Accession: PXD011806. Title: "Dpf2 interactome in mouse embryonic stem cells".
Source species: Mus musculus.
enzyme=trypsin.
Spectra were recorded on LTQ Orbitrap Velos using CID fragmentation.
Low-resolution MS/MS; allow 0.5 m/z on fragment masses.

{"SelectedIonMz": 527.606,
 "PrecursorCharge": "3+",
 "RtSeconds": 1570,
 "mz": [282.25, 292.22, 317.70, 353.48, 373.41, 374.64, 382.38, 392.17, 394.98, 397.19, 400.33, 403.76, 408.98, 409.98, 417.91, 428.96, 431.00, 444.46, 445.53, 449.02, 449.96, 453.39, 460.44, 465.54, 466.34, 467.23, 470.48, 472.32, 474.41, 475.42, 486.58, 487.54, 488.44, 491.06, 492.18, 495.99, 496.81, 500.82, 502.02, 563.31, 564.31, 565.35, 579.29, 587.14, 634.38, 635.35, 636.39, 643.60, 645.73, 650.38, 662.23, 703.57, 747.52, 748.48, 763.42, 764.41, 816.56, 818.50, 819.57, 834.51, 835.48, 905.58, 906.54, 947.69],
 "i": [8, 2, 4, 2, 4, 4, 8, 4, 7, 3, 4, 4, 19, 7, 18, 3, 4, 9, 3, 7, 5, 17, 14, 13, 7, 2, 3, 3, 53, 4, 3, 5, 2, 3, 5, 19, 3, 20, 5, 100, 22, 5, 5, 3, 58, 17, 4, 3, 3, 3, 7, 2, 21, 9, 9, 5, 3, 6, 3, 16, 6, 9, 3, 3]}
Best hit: M[Dioxidation]QKEITALAPSTMK (90%)
Mods: dioxidation on M1 | Calculated mass: 1579.7950 Da | Cleavages seen: 6 of 13 | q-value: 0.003 | Order taken from the database: M1-Q2, K3-I5, P10-K14
Marked peaks:
563.31,y5
634.38,y6
474.41,b8^2+
564.31,y5 iso1
747.52,y7
500.82,b9-H2O^2+
408.98,b7-H2O^2+
417.91,b7^2+
635.35,y6 iso1
834.51,b7
460.44,y9^2+
465.54,b8-H2O^2+
763.42,b6
748.48,y7 iso1
382.38,b6^2+
282.25,y5^2+
662.23,b5
818.50,y8
835.48,b7 iso1
764.41,b6 iso1
819.57,y8 iso1
292.22,b2